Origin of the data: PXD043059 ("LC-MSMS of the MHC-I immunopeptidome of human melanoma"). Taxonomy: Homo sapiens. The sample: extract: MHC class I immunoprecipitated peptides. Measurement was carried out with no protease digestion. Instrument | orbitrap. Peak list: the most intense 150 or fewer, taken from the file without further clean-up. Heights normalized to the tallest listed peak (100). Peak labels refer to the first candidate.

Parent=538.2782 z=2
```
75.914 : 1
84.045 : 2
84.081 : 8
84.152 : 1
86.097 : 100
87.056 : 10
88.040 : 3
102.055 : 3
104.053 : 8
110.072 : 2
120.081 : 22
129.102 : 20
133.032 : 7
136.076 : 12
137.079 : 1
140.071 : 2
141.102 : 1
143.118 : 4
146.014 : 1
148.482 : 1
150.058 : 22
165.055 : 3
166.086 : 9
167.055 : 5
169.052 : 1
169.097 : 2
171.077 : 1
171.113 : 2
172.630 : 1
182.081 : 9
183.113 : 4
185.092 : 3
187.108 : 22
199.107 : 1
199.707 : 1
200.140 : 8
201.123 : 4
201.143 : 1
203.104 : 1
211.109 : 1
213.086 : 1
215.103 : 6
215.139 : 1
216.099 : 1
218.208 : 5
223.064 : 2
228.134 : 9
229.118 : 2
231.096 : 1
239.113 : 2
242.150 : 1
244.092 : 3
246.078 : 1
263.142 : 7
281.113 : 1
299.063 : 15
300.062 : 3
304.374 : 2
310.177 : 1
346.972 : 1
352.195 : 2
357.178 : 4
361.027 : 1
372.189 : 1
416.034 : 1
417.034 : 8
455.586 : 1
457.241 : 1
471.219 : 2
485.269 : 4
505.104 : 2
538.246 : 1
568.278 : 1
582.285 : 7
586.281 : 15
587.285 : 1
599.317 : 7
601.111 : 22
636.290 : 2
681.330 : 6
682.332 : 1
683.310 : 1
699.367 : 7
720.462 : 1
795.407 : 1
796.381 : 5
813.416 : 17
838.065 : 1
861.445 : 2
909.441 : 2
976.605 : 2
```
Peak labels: 150.058 (y1 +M); 263.142 (y2 +I); 861.445 (y7); 215.103 (b2 +DV); 457.241 (b4 +KN); 586.281 (b5 +E); 699.367 (b6 +I); 813.416 (b7 +N); 568.278 (b5-H2O); 795.407 (b7-H2O); 796.381 (b7-NH3); 88.040 (a1); 187.108 (a2); 200.140 (int(IN-CO)); 216.099 (int(NE-CO)); 228.134 (int(IN)); 244.092 (int(NE)); 357.178 (int(NEI)); 372.189 (int(KNE)); 471.219 (int(NEIN)); 485.269 (int(KNEI)); 84.045 (imm. E-H2O); 84.081 (imm. K-NH3); 86.097 (imm. L/I); 87.056 (imm. N); 102.055 (imm. E); 104.053 (imm. M); 201.143 (int(IN-CO) 13C); 587.285 (b5 13C)
Top hit: DVKNEINIM - 99%
PTMs: none | Calculated monoisotopic mass: 1074.5379 Da | Matched intensity: 54% | Bond coverage: 6 of 8 | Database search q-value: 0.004 | Protein: Myosin light chain kinase 3 (MYLK3, Q32MK0) | Location: 556-564 | Species: Homo sapiens | Observed mass: 1074.542 Da | Residues the ladder does not order: D1-V2, K3-N4